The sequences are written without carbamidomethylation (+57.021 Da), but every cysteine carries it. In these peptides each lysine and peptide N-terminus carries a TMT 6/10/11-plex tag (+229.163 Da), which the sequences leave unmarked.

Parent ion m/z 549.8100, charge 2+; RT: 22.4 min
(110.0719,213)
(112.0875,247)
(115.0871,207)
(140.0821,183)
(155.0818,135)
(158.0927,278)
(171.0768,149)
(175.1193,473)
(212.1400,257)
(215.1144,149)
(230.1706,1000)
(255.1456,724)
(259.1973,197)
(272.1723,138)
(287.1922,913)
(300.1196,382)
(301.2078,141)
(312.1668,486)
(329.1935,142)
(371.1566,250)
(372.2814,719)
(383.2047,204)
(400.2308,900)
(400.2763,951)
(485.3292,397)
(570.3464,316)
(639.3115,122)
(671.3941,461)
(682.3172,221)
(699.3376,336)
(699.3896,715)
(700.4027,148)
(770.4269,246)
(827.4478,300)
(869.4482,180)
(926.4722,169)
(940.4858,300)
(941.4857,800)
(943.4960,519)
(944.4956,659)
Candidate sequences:
1. GLPGESGPR - 98%
PTMs: only the fixed ones; Formula: C44[13C]4H80N13[15N]O15; Explained intensity: 50%; Backbone bonds with an ion: 5 of 8; Neutral mass: 1097.605 Da
Fragment assignments: intact tag at 230.1706, b2 at 400.2763, b1 at 287.1922, y2-NH3 at 255.1456, a2 at 372.2814, y3-NH3 at 312.1668, y1 at 175.1193, y7 at 699.3376, b7 at 827.4478, y1-NH3 at 158.0927, int(PGES) at 371.1566, immonium R-NH3 at 112.0875, b6 at 770.4269, y7-NH3 at 682.3172, a1 at 259.1973, y3 at 329.1935, y2 at 272.1723

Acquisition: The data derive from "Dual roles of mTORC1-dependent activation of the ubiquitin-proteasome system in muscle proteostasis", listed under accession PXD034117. In terms of species, the sample is from Mus musculus. Conditions of this sample: material: skeletal muscle. The proteins underwent trypsin digestion. The instrument was Q Exactive HF.